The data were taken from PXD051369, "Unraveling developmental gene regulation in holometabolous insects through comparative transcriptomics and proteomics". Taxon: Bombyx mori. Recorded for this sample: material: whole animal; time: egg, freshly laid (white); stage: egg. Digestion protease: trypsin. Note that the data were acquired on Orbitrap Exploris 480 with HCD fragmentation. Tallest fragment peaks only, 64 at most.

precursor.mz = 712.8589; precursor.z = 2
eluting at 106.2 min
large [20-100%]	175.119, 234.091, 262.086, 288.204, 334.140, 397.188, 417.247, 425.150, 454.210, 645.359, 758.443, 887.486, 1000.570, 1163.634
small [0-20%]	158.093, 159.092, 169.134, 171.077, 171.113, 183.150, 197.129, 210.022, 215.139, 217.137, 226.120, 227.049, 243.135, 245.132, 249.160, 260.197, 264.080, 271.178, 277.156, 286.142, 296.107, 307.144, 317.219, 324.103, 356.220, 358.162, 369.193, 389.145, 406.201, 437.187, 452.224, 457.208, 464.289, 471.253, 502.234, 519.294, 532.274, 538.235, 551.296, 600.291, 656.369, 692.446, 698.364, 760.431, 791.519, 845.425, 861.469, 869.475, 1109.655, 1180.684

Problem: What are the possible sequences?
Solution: TC(cam)YIEIIDELR
Match confidence: 0.99
Alternative assignments: n/a

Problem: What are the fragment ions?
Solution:
b(2) 262.086
y(7) 887.486
y(9) 1163.634
y(8) 1000.570
y(6) 758.443
y(5) 645.359
y(1) 175.119
b(3) 425.150
y(3) 417.247
a(2) 234.091
y(2) 288.204
internal YI-CO 249.160
y(4) 532.274
internal C(cam)Y-CO 296.107
y(7)-H2O 869.475
internal YI 277.156
internal IE 243.135
internal C(cam)Y 324.103
y(1)-NH3 158.093
internal YIE 406.201
b(4) 538.235
internal IE-CO 215.139
internal IDE 358.162
internal C(cam)YI 437.187
internal IEI 356.220
y(2)-NH3 271.178

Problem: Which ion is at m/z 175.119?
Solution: The peak at m/z 175.119 belongs to y(1), i.e. the last residue (R), charge 1+.

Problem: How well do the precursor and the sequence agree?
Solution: m/z calculated: 712.8581. Resulting error: +1.1 ppm.

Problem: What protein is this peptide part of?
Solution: Carboxylic ester hydrolase (A0A8R2QV72), residues 245 to 255 (other genes whose proteins hold it: 1).

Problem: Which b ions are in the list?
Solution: b2, b3 and b4.